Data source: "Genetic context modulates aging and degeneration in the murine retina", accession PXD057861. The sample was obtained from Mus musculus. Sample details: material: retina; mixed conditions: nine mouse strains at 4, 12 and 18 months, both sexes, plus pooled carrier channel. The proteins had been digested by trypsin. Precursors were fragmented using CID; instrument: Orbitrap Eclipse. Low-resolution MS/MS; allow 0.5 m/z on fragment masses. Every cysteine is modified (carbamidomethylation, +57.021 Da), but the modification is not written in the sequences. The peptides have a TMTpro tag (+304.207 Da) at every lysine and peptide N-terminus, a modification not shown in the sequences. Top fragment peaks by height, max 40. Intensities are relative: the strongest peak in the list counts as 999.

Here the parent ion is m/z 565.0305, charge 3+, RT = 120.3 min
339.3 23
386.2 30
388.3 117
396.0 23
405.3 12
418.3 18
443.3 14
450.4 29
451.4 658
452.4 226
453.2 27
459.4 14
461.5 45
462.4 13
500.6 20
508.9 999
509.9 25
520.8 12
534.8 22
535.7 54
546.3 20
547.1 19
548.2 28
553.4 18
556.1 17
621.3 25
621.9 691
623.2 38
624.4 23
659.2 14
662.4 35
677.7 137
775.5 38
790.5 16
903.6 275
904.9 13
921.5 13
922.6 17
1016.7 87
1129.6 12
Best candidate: LEDLQILIK (0.99)
Mods: only the fixed ones; Molecular formula: C66[13C]14H139N13[15N]4O21; Mass error: +0.8 ppm; Matched intensity: 79%; Source protein: Aconitate hydratase, mitochondrial (Aco2, Q99KI0); Location: 579-587; Species: Mus musculus; Precursor neutral mass: 1692.070 Da
Ion assignments:
339.3,y3^2+
388.3,b4^2+
396.0,y4^2+
451.4,y1
508.9,b6^2+
621.9,b8^2+
662.4,b3
677.7,y3
775.5,b4
903.6,b5
1016.7,b6